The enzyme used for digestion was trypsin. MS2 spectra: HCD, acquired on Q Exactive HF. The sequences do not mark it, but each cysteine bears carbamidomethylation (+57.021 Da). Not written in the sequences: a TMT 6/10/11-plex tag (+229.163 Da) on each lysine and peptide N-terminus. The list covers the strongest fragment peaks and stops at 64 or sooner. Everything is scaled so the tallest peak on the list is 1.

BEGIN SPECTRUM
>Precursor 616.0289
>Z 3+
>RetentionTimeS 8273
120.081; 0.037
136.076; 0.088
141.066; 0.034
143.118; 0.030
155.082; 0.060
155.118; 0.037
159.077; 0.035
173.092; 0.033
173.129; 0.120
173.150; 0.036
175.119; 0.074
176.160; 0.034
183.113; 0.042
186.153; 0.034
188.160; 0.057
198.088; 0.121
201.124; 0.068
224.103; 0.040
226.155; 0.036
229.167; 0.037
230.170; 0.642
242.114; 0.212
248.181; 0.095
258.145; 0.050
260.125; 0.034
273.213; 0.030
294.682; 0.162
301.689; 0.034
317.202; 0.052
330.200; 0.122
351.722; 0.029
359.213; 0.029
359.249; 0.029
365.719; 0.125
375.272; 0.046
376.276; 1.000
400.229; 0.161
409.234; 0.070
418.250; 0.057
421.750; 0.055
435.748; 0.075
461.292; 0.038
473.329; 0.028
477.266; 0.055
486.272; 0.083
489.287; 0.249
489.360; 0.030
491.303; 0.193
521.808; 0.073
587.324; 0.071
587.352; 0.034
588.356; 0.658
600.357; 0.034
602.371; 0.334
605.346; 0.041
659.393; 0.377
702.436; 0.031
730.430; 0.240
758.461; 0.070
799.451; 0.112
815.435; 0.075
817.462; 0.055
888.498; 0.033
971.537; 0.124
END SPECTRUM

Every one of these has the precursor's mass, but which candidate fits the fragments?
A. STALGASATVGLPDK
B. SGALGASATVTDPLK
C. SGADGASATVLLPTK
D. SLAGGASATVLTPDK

A.

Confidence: confident
What each peak is: {"376.276": "y_1+", "491.303": "y_2+", "588.356": "y_3+", "294.682": "y_3++", "758.461": "y_5+", "317.202": "b_1+", "418.250": "b_2+", "489.287": "b_3+", "602.371": "b_4+", "659.393": "b_5+", "730.430": "b_6+", "817.462": "b_7+", "888.498": "b_8+", "359.249": "y_1-NH3+", "799.451": "b_7-H2O+", "971.537": "b_9-H2O+", "461.292": "a_3+", "702.436": "a_6+", "141.066": "AS-H2O internal", "155.082": "TA-H2O internal", "159.077": "AS internal", "173.092": "TA internal", "173.129": "TV-CO internal", "183.113": "TV-H2O internal", "201.124": "TV internal", "242.114": "SAT-H2O internal", "258.145": "TVG internal", "260.125": "SAT internal", "230.170": "tag ion"}